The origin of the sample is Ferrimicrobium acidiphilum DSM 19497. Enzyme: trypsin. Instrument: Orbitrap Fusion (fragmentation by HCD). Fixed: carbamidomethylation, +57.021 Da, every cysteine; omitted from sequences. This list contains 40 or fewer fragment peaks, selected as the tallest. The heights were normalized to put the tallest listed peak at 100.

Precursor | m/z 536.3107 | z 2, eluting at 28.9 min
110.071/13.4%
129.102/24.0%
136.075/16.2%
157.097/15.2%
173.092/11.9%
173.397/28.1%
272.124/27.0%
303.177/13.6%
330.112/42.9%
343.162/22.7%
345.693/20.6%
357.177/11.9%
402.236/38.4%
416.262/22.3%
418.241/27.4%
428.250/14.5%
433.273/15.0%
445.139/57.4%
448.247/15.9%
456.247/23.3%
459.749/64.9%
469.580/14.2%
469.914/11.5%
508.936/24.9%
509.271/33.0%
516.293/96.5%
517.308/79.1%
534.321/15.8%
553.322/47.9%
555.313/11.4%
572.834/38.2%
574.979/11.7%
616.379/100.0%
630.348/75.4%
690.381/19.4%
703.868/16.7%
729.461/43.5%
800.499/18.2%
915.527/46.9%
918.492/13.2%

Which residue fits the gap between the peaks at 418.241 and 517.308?
The residue mass of valine (V) is 99.068, which matches the gap of 99.067.

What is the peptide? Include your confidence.
GVDALVVATAR [99%]

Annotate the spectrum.
y4 418.24; y5 517.31; y6 616.38; y7 729.46; y8 800.50; y9 915.53; b2 157.10; b3 272.12; b4 343.16; b5 456.25; b6 555.31; a2 129.10; a5 428.25

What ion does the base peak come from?
For m/z 616.379, the assignment is y6: the last 6 residues (VVATAR), charge 1+.

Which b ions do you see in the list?
b2, b3, b4, b5 and b6.

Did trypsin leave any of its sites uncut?
Zero.

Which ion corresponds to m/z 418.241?
The peak at m/z 418.241 is y4: the last 4 residues (ATAR), charge 1+.